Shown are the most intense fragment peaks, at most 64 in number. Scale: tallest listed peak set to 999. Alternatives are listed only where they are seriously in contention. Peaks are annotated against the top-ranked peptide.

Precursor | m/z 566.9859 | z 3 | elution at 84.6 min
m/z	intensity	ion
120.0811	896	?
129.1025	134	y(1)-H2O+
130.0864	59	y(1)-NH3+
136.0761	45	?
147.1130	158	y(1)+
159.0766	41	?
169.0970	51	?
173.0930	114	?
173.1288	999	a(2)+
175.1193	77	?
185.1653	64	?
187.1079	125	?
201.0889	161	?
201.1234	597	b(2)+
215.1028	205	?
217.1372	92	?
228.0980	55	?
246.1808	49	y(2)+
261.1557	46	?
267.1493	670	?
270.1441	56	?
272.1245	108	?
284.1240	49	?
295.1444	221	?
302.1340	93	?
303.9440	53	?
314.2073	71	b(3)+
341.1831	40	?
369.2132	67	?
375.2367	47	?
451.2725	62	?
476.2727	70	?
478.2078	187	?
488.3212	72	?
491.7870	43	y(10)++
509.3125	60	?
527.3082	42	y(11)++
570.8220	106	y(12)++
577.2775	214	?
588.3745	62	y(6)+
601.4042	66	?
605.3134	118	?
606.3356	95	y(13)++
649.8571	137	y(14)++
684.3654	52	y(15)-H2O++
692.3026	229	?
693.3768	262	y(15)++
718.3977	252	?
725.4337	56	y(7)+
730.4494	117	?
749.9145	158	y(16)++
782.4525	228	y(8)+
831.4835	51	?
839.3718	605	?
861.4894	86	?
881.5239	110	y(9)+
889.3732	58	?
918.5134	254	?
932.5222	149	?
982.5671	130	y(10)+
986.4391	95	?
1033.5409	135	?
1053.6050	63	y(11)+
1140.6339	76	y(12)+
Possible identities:
* SLLSSASATVGHGLTAVK (confidence 99%)
Chemical formula: C73H127N21O25 | Theoretical neutral mass: 1697.9312 Da | Share of listed intensity explained: 37% | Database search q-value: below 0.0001 | Species: Mus musculus | Order not fixed by the main ion series: S1-L2, G13-A16
Likely co-fragmented peptide: FFFDVGC(+57.02)NK (2+, m/z 567.26): y(2)+ 261.1557; b(2)+ 295.1444; y(4)+ 478.2078; y(5)+ 577.2775; y(6)+ 692.3026; y(7)+ 839.3718; y(8)+ 986.4391

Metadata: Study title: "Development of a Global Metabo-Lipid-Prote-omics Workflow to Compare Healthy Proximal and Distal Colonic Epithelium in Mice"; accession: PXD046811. Sample from Mus musculus. Conditions of this sample: genotype: wild type; health: healthy. Cleavage enzyme: trypsin. Mass spectrometer: Q Exactive HF-X. Fragmentation method: HCD.